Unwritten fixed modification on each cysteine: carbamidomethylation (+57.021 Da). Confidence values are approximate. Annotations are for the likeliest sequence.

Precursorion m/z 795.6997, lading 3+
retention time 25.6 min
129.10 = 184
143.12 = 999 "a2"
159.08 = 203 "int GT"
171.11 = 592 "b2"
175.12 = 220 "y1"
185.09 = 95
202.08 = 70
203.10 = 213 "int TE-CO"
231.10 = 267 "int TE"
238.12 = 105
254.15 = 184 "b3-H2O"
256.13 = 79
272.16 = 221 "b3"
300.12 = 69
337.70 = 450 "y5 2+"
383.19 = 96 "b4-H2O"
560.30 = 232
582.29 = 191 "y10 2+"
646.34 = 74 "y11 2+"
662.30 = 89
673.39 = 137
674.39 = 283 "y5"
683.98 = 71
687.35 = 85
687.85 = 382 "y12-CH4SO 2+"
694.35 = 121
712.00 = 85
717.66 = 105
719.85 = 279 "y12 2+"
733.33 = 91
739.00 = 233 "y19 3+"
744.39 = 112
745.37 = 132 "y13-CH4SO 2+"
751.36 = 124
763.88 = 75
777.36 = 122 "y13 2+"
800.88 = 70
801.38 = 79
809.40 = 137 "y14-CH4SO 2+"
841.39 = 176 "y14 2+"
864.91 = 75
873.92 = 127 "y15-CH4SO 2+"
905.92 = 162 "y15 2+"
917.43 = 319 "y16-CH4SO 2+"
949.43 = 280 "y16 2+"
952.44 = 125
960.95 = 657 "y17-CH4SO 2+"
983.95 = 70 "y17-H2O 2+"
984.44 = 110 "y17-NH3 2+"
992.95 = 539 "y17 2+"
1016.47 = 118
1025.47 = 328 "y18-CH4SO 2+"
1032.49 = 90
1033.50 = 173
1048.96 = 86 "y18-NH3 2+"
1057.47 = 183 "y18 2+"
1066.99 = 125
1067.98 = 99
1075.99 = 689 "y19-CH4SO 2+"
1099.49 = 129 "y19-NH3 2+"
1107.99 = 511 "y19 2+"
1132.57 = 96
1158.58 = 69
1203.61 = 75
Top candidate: AVTESSEQDM(+15.99)KSGTEDLRTER
Match confidence: 0.99
Molecular formula: C93H157N29O42S; Explained intensity: 76%; Bond coverage: 12 of 20; Source protein: EH domain-binding protein 1 (EHBP1, Q8NDI1); Neutral mass: 2384.077 Da; Residues the ladder does not order: A1-V2, S12-D16, L17-E20

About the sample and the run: Sample species: Homo sapiens. The sample: clinical group: histologically normal; time: adult; material: frontal cortex; extract: basic reversed-phase peptide fractionation; method: basic reversed-phase fractionation, LTQ Orbitrap Elite; fraction: 04. Proteolytic enzyme: trypsin. Dissociation method: HCD.